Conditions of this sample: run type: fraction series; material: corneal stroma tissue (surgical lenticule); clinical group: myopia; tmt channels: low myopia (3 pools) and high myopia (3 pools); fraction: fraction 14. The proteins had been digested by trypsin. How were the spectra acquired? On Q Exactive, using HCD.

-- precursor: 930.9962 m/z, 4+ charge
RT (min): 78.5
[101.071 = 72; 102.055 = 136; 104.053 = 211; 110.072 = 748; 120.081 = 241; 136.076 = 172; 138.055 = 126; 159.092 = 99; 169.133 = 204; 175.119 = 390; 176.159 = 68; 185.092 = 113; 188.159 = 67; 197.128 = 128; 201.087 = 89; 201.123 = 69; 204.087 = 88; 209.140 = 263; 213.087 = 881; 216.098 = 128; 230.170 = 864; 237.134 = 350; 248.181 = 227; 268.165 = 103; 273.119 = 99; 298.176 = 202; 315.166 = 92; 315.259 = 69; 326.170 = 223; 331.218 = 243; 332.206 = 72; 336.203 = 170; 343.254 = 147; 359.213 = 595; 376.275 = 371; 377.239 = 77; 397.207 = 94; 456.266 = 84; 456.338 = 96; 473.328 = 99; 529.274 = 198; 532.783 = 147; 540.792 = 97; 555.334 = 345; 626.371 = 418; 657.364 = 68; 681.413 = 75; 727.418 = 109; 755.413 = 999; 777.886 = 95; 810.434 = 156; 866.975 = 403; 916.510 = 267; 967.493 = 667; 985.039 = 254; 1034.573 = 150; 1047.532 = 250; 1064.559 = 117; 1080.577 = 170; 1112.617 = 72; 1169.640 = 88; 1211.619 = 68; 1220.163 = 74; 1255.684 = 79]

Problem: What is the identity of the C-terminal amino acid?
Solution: It is arginine (R).

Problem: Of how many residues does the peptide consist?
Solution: Residue count: 32.

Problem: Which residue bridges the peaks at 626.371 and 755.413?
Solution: That is a gap of 129.042, so it matches glutamate (E) (residue mass 129.043).

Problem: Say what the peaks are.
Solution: 175.119 [y1], 529.274 [y4], 1064.559 [y9], 532.783 [y9^2], 810.434 [y14^2], 866.975 [y15^2], 916.510 [y16^2], 985.039 [y17^2], 1034.573 [y18^2], 1112.617 [y20^2], 1169.640 [y21^2], 1220.163 [y22^2], 1255.684 [y23^2], 359.213 [b1], 456.266 [b2], 555.334 [b3], 626.371 [b4], 755.413 [b5], 967.493 [b7], 1080.577 [b8], 1211.619 [b9], 1047.532 [y9-NH3], 331.218 [a1], 727.418 [a5], 169.133 [PV-CO internal], 185.092 [PD-CO internal], 197.128 [PV internal], 201.087 [AE internal], 209.140 [VH-CO internal], 213.087 [PD internal], 216.098 [TN internal], 237.134 [VH internal], 268.165 [PVA internal], 273.119 [TNG internal], 315.166 [TNV internal], 326.170 [PDI internal], 336.203 [VVH internal], 397.207 [PVAE internal], 101.071 [Q immonium], 102.055 [E immonium], 104.053 [M immonium], 110.072 [H immonium], 230.170 [tag ion]

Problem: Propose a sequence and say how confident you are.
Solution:
* [TMT6plex]-EPVAEPDIMATNGVVHVITNVLQPPANRPQER (99%)

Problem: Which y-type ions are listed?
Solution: y1, y4, y9, y14, y15, y16, y17, y18, y20, y21, y22 and y23.

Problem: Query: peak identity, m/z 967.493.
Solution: m/z: 967.493 | Ion: b7 | Description: the first 7 residues (EPVAEPD), charge 1+

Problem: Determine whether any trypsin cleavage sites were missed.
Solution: No missed sites.